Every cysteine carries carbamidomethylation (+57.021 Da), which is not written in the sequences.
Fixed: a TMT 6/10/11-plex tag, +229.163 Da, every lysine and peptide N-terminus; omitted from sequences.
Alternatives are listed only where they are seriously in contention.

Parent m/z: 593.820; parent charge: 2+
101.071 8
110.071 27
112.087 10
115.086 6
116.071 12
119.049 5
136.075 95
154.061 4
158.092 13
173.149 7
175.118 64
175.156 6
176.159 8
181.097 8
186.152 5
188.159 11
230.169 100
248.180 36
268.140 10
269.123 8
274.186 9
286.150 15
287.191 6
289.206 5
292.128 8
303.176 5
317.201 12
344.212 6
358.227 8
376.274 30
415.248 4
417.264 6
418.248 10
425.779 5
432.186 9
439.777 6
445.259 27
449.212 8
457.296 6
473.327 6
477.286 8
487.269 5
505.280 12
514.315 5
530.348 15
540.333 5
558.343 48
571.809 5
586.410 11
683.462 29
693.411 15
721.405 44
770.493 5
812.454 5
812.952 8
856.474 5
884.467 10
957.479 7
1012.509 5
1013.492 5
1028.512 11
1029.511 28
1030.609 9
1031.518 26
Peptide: GGTLYYQR
Certainty: 99%
Alternative assignments: n/a
Modifications: only the fixed ones; Formula: C51[13C]4H84N13[15N]O15; Calculated monoisotopic mass: 1185.6345 Da; Matched intensity: 52%; Backbone bonds with an ion: 7 of 7; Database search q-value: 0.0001; Protein match: Zinc finger and BTB domain-containing protein 11 (Zbtb11, G5E8B9); Measured neutral mass: 1185.625 Da
Explained peaks:
  101.071 imm. Q
  112.087 imm. R-NH3
  136.075 imm. Y
  158.092 y1-NH3
  175.118 y1
  230.169 intact tag
  286.150 y2-NH3
  287.191 b1
  303.176 y2
  344.212 b2
  417.264 a3
  445.259 b3
  449.212 y3-NH3
  530.348 a4
  540.333 b4-H2O
  558.343 b4
  693.411 a5
  721.405 b5
  856.474 a6
  884.467 b6

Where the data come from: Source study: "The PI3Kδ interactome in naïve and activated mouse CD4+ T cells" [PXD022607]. Species sampled: Mus musculus. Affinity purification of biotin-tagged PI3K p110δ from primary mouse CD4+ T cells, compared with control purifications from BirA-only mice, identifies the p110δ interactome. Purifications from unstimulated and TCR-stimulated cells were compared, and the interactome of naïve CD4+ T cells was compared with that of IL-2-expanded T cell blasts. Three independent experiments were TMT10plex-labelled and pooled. Enzyme used for proteolysis: trypsin. Fragmentation: HCD; instrument: Q Exactive Plus.